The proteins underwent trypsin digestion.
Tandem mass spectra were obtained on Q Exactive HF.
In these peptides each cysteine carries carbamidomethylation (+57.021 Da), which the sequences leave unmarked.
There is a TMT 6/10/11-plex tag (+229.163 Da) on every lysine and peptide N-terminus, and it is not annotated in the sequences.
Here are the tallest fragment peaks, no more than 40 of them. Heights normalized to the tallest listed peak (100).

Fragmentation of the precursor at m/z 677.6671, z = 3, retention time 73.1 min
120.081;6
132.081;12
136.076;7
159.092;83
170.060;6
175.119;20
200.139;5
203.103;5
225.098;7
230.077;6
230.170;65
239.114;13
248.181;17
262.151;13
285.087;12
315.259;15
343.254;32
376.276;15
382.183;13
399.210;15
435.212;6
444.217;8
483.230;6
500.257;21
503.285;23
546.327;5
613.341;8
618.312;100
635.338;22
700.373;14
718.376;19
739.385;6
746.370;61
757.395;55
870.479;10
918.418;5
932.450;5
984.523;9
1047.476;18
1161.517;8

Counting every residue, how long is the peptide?
15 residues in total.

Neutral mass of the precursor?
(m/z − 1.00728) × 3 = 2029.979 Da.

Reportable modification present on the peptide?
Nope.

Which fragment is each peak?
| m/z | ion |
|---|---|
| 159.092 | imm. W |
| 175.119 | y1 |
| 225.098 | HS internal |
| 230.077 | DN internal |
| 230.170 | intact tag |
| 239.114 | TH internal |
| 262.151 | y2 |
| 315.259 | a1 |
| 343.254 | b1 |
| 382.183 | y3-NH3 |
| 399.210 | y3 |
| 483.230 | y4-NH3 |
| 500.257 | y4 |
| 503.285 | b2 |
| 613.341 | y5 |
| 618.312 | b3 |
| 700.373 | y6 |
| 718.376 | a4 |
| 739.385 | y7-H2O |
| 746.370 | b4 |
| 757.395 | y7 |
| 870.479 | y8 |
| 932.450 | b5 |
| 984.523 | y9 |
| 1047.476 | b6 |
| 1161.517 | b7 |

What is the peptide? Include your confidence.
ICDQWDNLGSLTHSR 0.99

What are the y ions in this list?
y1, y2, y3, y4, y5, y6, y7, y8 and y9.

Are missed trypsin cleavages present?
Zero.

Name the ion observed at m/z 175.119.
For m/z 175.119, the assignment is y1: the last residue (R), charge 1+.